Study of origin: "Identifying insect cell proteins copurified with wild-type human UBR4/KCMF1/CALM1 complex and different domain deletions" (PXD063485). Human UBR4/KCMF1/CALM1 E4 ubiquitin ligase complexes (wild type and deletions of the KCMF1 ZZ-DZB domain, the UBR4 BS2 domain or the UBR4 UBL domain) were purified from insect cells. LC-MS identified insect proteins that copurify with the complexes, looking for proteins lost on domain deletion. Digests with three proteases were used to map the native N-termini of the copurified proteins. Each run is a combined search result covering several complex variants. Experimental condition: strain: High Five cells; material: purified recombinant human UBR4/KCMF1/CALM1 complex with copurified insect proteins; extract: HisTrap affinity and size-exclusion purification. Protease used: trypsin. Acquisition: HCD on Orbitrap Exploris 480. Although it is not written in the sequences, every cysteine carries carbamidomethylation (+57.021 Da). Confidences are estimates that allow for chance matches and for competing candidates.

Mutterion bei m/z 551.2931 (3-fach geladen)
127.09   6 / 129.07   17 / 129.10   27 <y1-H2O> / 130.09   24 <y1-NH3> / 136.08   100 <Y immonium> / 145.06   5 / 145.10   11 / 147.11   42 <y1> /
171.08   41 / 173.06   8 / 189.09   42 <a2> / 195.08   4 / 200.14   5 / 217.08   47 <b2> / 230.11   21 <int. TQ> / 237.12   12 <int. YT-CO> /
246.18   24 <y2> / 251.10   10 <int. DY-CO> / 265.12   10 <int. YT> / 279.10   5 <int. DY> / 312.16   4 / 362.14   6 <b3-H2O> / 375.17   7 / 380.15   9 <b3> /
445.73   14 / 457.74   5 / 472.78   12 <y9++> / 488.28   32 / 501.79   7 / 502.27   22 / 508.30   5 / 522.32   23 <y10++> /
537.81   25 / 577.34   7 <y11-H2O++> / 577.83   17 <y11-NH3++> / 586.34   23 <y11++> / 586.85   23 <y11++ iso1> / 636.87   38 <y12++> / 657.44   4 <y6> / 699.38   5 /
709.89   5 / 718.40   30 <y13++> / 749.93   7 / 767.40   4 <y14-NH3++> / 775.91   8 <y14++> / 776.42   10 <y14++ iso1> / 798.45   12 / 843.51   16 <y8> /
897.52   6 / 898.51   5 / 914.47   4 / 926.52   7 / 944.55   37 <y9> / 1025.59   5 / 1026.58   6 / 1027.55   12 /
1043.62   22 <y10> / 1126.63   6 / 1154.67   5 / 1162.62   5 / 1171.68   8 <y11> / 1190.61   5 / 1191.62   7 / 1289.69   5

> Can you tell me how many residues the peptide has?
15 residues long.

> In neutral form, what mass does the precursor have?
1650.857 Da, found by subtracting 1.00728 from the m/z and multiplying the difference by 3.

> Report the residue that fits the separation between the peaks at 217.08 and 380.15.
Gap 163.07: tyrosine (Y), residue mass 163.06.

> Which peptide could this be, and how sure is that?
TDYTQVTGERAAIVK (secure)

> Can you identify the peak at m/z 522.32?
The signal at m/z 522.32 corresponds to y10++, namely the last 10 residues (VTGERAAIVK), charge 2+.

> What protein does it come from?
Titin isoform X1 (LOC113495447, A0A7E5VNR1), residues 3345 to 3359.